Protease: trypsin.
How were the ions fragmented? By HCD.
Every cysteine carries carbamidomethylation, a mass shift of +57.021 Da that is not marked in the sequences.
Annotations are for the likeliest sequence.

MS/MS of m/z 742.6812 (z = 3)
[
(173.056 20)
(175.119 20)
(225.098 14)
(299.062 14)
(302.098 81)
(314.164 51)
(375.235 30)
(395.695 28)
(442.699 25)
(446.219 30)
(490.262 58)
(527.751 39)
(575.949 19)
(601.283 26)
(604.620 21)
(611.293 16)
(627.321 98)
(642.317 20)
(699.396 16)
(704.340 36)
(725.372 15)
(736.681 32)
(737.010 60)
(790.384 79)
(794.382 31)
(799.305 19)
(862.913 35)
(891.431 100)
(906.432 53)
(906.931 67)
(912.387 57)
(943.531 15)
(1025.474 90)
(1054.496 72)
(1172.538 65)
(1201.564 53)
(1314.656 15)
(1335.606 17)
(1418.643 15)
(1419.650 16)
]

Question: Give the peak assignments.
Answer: y7 at 891.43, y5 at 627.32, b9 at 1025.47, b3 at 302.10, y6 at 790.38, y8 at 1054.50, y14++ iso1 at 906.93, b10 at 1172.54, p-NH3+++ at 737.01, y4 at 490.26, b8 at 912.39, y14++ at 906.43, y9 at 1201.56, y5++ at 314.16, y8++ at 527.75, y17+++ at 704.34, y13++ at 862.91, p-H2O+++ at 736.68, y12++ at 794.38, y7++ at 446.22, y3 at 375.24, y6++ at 395.70, y9++ at 601.28, y1 at 175.12, b2 at 173.06, y15+++ at 642.32, b7 at 799.31, b11 at 1335.61, b12-H2O iso1 at 1419.65, y10 at 1314.66, b12-H2O at 1418.64, SH internal at 225.10

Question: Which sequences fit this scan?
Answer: DGEISHCLLFYTYHDVTR (prob. 99%)